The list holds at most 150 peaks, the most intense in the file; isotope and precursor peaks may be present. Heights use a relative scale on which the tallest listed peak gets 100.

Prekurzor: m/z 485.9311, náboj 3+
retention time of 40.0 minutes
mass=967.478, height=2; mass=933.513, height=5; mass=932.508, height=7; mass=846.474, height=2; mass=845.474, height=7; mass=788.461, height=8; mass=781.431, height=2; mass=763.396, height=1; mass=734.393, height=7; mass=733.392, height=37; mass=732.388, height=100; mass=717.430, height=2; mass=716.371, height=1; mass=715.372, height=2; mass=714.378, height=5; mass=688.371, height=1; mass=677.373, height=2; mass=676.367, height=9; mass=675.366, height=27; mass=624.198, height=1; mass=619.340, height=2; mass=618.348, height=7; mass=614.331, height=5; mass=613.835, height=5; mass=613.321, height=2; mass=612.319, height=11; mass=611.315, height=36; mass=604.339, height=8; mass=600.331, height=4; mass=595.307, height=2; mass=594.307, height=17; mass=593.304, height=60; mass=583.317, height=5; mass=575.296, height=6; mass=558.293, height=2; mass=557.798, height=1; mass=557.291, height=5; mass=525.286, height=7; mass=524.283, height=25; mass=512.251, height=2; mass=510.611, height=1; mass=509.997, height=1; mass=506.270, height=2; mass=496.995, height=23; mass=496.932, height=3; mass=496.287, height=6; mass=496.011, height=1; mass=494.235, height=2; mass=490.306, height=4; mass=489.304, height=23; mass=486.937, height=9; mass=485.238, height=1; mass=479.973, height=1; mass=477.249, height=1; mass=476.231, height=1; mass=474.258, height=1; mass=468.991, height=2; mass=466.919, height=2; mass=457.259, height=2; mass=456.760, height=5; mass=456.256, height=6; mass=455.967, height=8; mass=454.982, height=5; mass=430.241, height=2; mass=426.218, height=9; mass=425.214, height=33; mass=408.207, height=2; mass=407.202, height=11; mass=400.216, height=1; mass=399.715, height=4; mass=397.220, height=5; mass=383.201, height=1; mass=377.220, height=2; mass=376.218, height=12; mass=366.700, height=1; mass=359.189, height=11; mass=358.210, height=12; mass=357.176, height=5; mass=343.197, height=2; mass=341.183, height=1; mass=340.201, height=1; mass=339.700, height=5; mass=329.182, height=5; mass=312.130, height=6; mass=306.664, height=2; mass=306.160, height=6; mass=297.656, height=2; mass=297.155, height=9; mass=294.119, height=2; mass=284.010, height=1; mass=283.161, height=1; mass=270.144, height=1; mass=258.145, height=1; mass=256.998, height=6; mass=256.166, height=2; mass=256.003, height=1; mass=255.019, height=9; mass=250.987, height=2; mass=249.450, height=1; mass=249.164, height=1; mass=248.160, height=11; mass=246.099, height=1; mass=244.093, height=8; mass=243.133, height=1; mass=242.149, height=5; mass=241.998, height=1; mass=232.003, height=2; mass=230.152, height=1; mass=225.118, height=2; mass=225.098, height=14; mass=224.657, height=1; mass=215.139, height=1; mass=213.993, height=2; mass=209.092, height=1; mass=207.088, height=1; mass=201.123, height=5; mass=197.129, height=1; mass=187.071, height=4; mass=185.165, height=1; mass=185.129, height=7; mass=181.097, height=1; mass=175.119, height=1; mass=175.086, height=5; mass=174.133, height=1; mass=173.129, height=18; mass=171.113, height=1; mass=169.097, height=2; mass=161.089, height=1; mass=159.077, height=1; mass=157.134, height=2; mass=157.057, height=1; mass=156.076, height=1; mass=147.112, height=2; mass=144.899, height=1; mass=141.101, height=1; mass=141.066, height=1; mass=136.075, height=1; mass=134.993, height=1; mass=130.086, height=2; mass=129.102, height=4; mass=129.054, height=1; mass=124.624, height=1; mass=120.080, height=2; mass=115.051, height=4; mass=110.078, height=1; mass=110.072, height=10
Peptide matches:
* HSSLVSLGGEIQTK, 99%
Monoisotopic mass: 1454.7729 Da
Error: -1.0 ppm
Cleavages seen: 12 of 13
Observed mass: 1454.771 Da
Peak labels: 110.072 immonium H, 115.051 internal GG, 129.102 y1-H2O, 130.086 y1-NH3, 147.112 y1, 159.077 internal GE-CO, 171.113 internal LG, 173.129 internal SL-CO, 174.133 internal SL-CO isotope, 187.071 internal GE, 201.123 internal SL, 207.088 b2-H2O, 215.139 internal EI-CO, 225.098 b2, 230.152 y2-H2O, 242.149 internal IQ, 243.133 internal EI, 244.093 internal GGE, 248.160 y2, 249.164 y2 isotope, 258.145 internal SLG, 294.119 b3-H2O, 297.155 b6-H2O 2+, 297.656 b6-H2O 2+ isotope, 306.160 b6 2+, 306.664 b6 2+ isotope, 312.130 b3, 329.182 y6-H2O 2+, 343.197 internal IQT, 357.176 internal LGGE, 358.210 y3-H2O, 359.189 y3-NH3, 366.700 y7 2+, 376.218 y3, 377.220 y3 isotope, 397.220 a4, 407.202 b4-H2O, 408.207 b4-H2O isotope, 425.214 b4, 426.218 b4 isotope, 489.304 y4, 490.306 y4 isotope, 496.287 a5, 506.270 b5-H2O, 524.283 b5, 525.286 b5 isotope, 583.317 a6, 593.304 b6-H2O, 594.307 b6-H2O isotope, 595.307 b6-H2O 2nd isotope, 600.331 y5-H2O, 611.315 b6, 612.319 b6 isotope, 613.321 b6 2nd isotope, 618.348 y5, 675.366 y6, 676.367 y6 isotope, 677.373 y6 2nd isotope, 714.378 y7-H2O, 715.372 y7-NH3, 716.371 y7-NH3 isotope, 732.388 y7, 733.392 y7 isotope, 734.393 y7 2nd isotope, 781.431 b8, 845.474 y8, 846.474 y8 isotope, 932.508 y9, 933.513 y9 isotope, 967.478 b10

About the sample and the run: organism=Homo sapiens. Fragmented by HCD.